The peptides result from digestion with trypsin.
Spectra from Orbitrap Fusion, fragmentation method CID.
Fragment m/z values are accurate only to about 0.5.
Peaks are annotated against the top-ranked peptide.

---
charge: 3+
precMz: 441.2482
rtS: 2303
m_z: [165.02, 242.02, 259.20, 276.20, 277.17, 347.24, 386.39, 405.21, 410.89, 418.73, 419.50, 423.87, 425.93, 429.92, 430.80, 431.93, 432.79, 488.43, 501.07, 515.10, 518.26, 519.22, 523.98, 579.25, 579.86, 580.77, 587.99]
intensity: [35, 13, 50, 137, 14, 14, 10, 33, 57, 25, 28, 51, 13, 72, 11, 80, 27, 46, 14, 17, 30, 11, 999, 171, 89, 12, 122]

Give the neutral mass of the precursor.
It comes to 1320.723 Da, via (m/z − 1.00728) × 3.

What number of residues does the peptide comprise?
The peptide has 11 residues.

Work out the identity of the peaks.
y3 (405.21), y4 (518.26), y7^2 (423.87), y8^2 (488.43), y9^2 (523.98), y10^2 (587.99), b2 (276.20), b2-NH3 (259.20), y10-H2O^2 or y10-NH3^2 (579.25), y4 isotope (519.22)

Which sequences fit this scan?
#1 FQAEVTKLTER (confidence 0.99)

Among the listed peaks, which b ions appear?
b2.